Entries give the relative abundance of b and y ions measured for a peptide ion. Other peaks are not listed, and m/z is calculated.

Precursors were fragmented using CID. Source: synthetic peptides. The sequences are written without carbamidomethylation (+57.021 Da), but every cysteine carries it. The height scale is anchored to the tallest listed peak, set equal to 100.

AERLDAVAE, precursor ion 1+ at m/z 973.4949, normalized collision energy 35
[357.188,9.0] (b3)
[470.272,6.0] (b4)
[585.299,100.0] (b5)
[656.336,15.0] (b6)
[755.405,20.0] (b7)
[773.415,48.0] (y7)
[826.442,38.0] (b8)
[902.458,2.0] (y8)

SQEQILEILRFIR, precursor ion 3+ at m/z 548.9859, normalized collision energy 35
[216.098,7.0] (b2)
[345.140,2.0] (b3)
[409.274,3.0] (y6++)
[473.795,5.0] (y7++)
[530.337,13.0] (y8++)
[586.879,12.0] (y9++)
[650.909,22.0] (y10++)
[715.430,100.0] (y11++)

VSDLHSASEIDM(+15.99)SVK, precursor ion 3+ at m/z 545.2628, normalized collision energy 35
[187.108,8.0] (b2)
[246.181,4.0] (y2)
[276.642,1.0] (b5++)
[298.141,4.0] (y5++)
[302.135,3.0] (b3)
[320.158,1.0] (b6++)
[333.213,11.0] (y3)
[354.683,25.0] (y6++)
[355.677,7.0] (b7++)
[399.193,5.0] (b8++)
[415.219,2.0] (b4)
[419.205,3.0] (y7++)
[462.721,15.0] (y8++)
[463.714,33.0] (b9++)
[480.249,12.0] (y4)
[498.239,4.0] (y9++)
[520.256,19.0] (b10++)
[552.278,4.0] (b5)
[577.770,8.0] (b11++)
[595.276,85.0] (y5)
[610.285,10.0] (y11++)
[639.310,3.0] (b6)
[651.288,5.0] (b12++)
[666.827,21.0] (y12++)
[694.804,5.0] (b13++)
[708.360,55.0] (y6)
[710.347,16.0] (b7)
[724.340,84.0] (y13++)
[744.338,15.0] (b14++)
[767.856,100.0] (y14++)
[797.379,8.0] (b8)
[837.402,10.0] (y7)
[924.434,12.0] (y8)
[926.421,32.0] (b9)
[995.471,2.0] (y9)
[1039.505,2.0] (b10)
[1082.503,3.0] (y10)

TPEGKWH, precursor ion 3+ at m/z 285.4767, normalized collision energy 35
[199.108,1.0] (b2)
[264.140,10.0] (y4++)
[328.150,3.0] (b3)
[342.156,1.0] (y2)
[377.188,100.0] (y6++)

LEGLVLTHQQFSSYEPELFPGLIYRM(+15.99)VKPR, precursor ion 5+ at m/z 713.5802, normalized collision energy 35
[243.134,4.0] (b2)
[300.155,4.0] (b3)
[400.267,1.0] (y3)
[413.239,3.0] (b4)
[449.264,13.0] (y11+++)
[496.282,2.0] (b9++)
[498.287,7.0] (y12+++)
[499.335,1.0] (y4)
[512.308,4.0] (b5)
[535.981,3.0] (y13+++)
[539.813,2.0] (y8++)
[560.311,4.0] (b10++)
[578.996,2.0] (y14+++)
[596.355,5.0] (y9++)
[611.347,100.0] (y15+++)
[624.866,5.0] (y10++)
[625.392,7.0] (b6)
[633.846,8.0] (b11++)
[646.370,3.0] (y5)
[654.361,4.0] (y16+++)
[673.392,59.0] (y11++)
[677.362,8.0] (b12++)
[720.878,1.0] (b13++)
[726.440,1.0] (b7)
[737.726,6.0] (y18+++)
[746.927,23.0] (y12++)
[766.737,5.0] (y19+++)
[802.472,8.0] (y6)
[803.469,20.0] (y13++)
[815.759,12.0] (y20+++)
[858.446,8.0] (y21+++)
[863.499,7.0] (b8)
[866.931,12.0] (b15++)
[867.990,19.0] (y14++)
[901.132,4.0] (y22+++)
[915.457,5.0] (b16++)
[916.516,78.0] (y15++)
[946.818,2.0] (y23+++)
[965.535,5.0] (y7)
[973.508,2.0] (b25+++)
[979.978,7.0] (b17++)
[981.037,15.0] (y16++)
[991.557,2.0] (b9)
[1018.195,2.0] (y25+++)
[1022.520,3.0] (b26+++)
[1036.520,11.0] (b18++)
[1051.218,1.0] (y26+++)
[1062.569,4.0] (y17++)
[1110.055,3.0] (b19++)
[1119.616,1.0] (b10)
[1266.684,1.0] (b11)